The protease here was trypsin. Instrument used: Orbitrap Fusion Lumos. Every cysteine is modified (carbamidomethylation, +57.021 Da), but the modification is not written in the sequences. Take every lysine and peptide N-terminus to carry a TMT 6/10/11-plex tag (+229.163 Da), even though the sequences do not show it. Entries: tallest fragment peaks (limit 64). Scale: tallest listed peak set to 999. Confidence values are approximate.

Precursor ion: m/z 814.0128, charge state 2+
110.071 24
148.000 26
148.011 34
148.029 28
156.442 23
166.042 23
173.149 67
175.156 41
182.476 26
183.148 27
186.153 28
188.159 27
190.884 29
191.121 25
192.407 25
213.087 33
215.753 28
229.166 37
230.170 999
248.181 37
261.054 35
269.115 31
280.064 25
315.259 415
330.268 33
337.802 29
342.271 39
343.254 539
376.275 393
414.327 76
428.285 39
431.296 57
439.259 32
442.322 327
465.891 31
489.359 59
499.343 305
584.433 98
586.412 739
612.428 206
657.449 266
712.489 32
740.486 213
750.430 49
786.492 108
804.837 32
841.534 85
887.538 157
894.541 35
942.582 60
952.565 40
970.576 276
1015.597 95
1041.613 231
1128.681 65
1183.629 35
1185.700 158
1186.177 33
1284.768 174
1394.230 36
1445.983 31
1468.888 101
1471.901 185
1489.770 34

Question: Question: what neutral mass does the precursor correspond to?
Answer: The calculation (m/z − 1.00728) × 2 returns 1626.011 Da.

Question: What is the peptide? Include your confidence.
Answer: IVGLQTEAPLK
Assignment confidence: high, 99%

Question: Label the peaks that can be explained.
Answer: 230.170 tag ion, 315.259 a(1), 343.254 b(1), 376.275 y(1), 414.327 a(2), 442.322 b(2), 489.359 y(2), 499.343 b(3), 584.433 a(4), 586.412 y(3), 612.428 b(4), 657.449 y(4), 712.489 a(5), 740.486 b(5), 786.492 y(5), 841.534 b(6), 887.538 y(6), 942.582 a(7), 952.565 b(7)-H2O, 970.576 b(7), 1015.597 y(7), 1041.613 b(8), 1128.681 y(8), 1185.700 y(9), 1284.768 y(10)

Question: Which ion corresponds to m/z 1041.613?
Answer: The annotation at m/z 1041.613 is b(8), which stands for the first 8 residues (IVGLQTEA), charge 1+.

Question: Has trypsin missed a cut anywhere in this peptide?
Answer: Missed sites: 0.